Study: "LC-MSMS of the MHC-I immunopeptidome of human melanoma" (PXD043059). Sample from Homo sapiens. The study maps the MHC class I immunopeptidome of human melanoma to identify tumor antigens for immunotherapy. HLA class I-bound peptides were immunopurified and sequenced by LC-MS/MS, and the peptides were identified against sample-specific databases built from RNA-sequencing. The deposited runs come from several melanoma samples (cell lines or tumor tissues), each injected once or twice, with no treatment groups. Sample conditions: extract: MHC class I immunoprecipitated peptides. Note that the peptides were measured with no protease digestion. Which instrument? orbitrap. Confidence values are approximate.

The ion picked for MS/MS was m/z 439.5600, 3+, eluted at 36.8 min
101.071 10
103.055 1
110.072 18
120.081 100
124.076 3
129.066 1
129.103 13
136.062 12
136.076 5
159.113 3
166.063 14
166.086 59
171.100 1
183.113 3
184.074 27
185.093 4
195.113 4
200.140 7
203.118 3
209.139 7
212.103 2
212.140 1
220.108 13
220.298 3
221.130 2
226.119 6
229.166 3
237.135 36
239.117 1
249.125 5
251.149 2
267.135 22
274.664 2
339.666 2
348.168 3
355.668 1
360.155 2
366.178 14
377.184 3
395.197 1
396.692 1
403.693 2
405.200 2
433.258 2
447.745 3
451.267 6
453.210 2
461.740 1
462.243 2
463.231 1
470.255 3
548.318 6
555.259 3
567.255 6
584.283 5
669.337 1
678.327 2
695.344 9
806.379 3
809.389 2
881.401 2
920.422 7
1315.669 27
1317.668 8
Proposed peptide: VHESNKNIQTF (high, 99%)
Modified residues: none; Theoretical neutral mass: 1315.6521 Da; Precursor mass error: +4.6 ppm; Share of listed intensity explained: 58%; Cleavages seen: 9 of 10; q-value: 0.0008; Taxon: Homo sapiens; Observed mass: 1315.658 Da
Explained peaks:
m/z 166.086: y1
m/z 267.135: y2
m/z 395.197: y3
m/z 237.135: b2
m/z 366.178: b3
m/z 453.210: b4
m/z 567.255: b5
m/z 695.344: b6
m/z 809.389: b7
m/z 405.200: b7^2
m/z 461.740: b8^2
m/z 249.125: y2-H2O
m/z 377.184: y3-H2O
m/z 348.168: b3-H2O
m/z 678.327: b6-NH3
m/z 339.666: b6-NH3^2
m/z 396.692: b7-NH3^2
m/z 209.139: a2
m/z 101.071: immonium Q
m/z 110.072: immonium H
m/z 120.081: immonium F